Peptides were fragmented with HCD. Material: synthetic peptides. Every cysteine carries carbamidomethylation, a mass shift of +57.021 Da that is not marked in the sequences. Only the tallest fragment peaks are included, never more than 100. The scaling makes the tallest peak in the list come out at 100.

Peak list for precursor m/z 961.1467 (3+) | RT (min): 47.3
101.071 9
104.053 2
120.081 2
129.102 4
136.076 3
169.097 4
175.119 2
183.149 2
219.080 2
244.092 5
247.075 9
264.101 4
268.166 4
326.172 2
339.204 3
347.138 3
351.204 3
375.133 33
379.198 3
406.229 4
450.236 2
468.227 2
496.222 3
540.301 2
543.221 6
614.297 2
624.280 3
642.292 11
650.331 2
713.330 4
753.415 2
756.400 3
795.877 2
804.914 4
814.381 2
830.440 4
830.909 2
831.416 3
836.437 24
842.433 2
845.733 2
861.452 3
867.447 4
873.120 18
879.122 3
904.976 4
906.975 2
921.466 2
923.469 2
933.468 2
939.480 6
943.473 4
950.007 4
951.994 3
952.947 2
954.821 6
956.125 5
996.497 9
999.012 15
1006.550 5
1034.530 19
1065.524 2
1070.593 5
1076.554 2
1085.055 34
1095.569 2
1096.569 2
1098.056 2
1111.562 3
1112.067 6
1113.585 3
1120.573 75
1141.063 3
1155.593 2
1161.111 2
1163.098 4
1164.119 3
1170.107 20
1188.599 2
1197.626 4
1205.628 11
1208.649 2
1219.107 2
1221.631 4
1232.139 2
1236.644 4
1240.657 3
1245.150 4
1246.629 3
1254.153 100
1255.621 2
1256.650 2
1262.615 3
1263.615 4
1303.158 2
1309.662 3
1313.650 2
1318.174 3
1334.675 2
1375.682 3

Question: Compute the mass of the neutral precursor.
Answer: In daltons, 2880.418, from (m/z − 1.00728) × 3.

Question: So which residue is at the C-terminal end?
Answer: Lysine, written K.

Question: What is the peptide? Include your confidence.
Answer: MDQPAVATASTSIREDLVGGESFITASK
Estimated confidence: almost certain, 99%
Not ruled out: none in contention

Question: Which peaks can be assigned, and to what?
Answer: 101.071 (immonium Q) | 104.053 (immonium M) | 120.081 (immonium F) | 129.102 (y1-H2O) | 169.097 (internal PA) | 219.080 (a2) | 244.092 (internal DQ) | 247.075 (b2) | 268.166 (internal PAV) | 339.204 (internal PAVA) | 347.138 (a3) | 375.133 (b3) | 406.229 (y4) | 543.221 (b5) | 614.297 (a6) | 624.280 (b6-H2O) | 642.292 (b6) | 713.330 (b7) | 753.415 (y7) | 804.914 (y15(2+)) | 814.381 (b8) | 836.437 (y25(3+)) | 861.452 (y16(2+)) | 879.122 (y26(3+)) | 904.976 (y17(2+)) | 921.466 (y9-H2O) | 939.480 (y9) | 943.473 (b18(2+)) | 996.497 (y10) | 999.012 (y19(2+)) | 1034.530 (y20(2+)) | 1085.055 (y21(2+)) | 1095.569 (y11) | 1096.569 (y11 M+1) | 1111.562 (y22-H2O(2+)) | 1112.067 (y22-NH3(2+)) | 1120.573 (y22(2+)) | 1161.111 (y23-H2O(2+)) | 1170.107 (y23(2+)) | 1205.628 (y24(2+)) | 1208.649 (y12) | 1245.150 (y25-H2O(2+)) | 1254.153 (y25(2+)) | 1309.662 (y26-NH3(2+)) | 1318.174 (y26(2+)) | 1375.682 (y27(2+))